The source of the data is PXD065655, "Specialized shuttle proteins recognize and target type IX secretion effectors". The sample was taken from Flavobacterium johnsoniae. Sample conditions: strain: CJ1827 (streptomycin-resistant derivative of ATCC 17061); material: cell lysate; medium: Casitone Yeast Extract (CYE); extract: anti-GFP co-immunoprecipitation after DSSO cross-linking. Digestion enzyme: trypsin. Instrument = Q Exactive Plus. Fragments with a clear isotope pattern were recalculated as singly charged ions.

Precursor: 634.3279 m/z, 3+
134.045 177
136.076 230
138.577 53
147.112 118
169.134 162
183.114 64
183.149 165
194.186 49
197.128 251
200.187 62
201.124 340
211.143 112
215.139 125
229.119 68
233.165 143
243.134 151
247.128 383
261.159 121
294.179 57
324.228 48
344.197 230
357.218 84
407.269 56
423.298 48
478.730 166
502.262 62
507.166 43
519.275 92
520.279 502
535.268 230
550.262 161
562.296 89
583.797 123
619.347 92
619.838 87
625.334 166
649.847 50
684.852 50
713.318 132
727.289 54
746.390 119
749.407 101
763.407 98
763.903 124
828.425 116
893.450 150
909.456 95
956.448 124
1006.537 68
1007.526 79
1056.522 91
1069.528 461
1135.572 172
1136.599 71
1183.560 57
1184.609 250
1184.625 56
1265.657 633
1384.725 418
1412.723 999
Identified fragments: {"134.045": "y1 +D", "247.128": "y2 +I", "229.119": "b2 +DL", "357.218": "b3 +K", "520.279": "b4 +Y", "956.448": "b8", "478.730": "b8^2", "1069.528": "b9 +L", "535.268": "b9^2", "583.797": "b10^2 +P", "1265.657": "b11 +V", "1412.723": "b12 +F", "763.407": "b13^2 +I", "828.425": "y14-17^2", "502.262": "b4-18", "201.124": "a2", "1384.725": "a12", "169.134": "internal-PV-28", "183.149": "internal-LP-28", "197.128": "internal-PV", "211.143": "internal-LP", "215.139": "internal-IE-28", "233.165": "internal-FI-28", "243.134": "internal-IE", "261.159": "internal-FI", "344.197": "internal-PVF", "550.262": "internal-PSDHL", "136.076": "imm. Y", "763.903": "b13^2 13C"}
Ranked matches:
1) DLKYPSDHLPVFIEID (confidence 99%)
Mods: none | Molecular formula: C89H133N19O27 | Calculated monoisotopic mass: 1899.9618 Da | Precursor error: +0.0 ppm | Matched intensity: 72% | Bonds covered: 11 of 15 | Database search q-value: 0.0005 | From protein: Endonuclease/Exonuclease/phosphatase family protein (SAMN05444388_101368, A0A1M5GDV7) | Residues: 104-119 | Organism: Flavobacterium johnsoniae | Neutral mass: 1899.962 Da